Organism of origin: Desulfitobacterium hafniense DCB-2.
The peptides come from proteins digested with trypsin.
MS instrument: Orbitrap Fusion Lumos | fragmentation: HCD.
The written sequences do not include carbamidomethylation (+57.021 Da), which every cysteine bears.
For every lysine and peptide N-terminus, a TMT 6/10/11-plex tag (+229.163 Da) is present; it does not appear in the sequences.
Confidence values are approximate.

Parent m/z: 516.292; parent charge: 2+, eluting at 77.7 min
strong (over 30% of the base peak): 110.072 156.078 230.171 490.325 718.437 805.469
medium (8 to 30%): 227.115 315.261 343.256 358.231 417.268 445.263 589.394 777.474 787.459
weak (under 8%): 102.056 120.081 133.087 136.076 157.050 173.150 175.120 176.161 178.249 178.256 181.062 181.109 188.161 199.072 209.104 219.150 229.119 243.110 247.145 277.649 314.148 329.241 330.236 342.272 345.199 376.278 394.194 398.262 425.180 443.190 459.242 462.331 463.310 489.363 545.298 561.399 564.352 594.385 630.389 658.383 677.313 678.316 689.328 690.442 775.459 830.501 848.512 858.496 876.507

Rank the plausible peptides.
IFVESAH, 99%

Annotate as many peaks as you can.
102.06	imm E
110.07	imm H
120.08	imm F
156.08	y1
209.10	y2-H2O
219.15	int(FV-CO)
227.12	y2
229.12	int(VE)
230.17	intact tag
247.15	int(FV)
314.15	y3
315.26	a1
343.26	b1
425.18	y4-H2O
443.19	y4
462.33	a2
490.33	b2
561.40	a3
589.39	b3
689.33	y6
690.44	a4
718.44	b4
777.47	a5
787.46	b5-H2O
805.47	b5
848.51	a6
858.50	b6-H2O
876.51	b6

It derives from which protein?
Phenylalanine--tRNA ligase beta subunit (pheT, B8G0L9), residues 339 to 345.